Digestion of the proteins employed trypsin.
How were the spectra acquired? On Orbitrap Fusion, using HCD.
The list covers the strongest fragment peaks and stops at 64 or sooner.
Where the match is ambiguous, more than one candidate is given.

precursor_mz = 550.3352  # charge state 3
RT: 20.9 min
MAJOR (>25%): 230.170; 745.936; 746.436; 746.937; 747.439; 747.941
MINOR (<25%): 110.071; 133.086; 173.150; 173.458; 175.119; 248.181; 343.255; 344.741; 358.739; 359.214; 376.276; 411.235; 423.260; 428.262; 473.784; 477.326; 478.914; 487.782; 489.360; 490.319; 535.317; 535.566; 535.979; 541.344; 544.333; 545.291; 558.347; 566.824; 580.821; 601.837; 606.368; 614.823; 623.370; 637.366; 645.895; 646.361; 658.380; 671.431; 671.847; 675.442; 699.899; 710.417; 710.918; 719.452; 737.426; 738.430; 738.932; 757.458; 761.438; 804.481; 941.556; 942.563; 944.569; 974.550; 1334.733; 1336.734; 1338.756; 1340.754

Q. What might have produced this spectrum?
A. {"(tmt)-EK(tmt)EEWIK(tmt)": "almost certain"}

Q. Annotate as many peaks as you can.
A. 376.276 y1 | 489.360 y2 | 675.442 y3 | 804.481 y4 | 645.895 y6++ | 359.214 b1 | 358.739 b2++ | 423.260 b3++ | 974.550 b4 | 487.782 b4++ | 580.821 b5++ | 637.366 b6++ | 544.333 precursor-H2O+++ | 230.170 tag ion
Probable second peptide in the scan: (tmt)-SQLLPVGR, 2+, precursor 549.85. Ions: 175.119 y1 | 428.262 y4 | 541.344 y5 | 558.347 b3 | 671.431 b4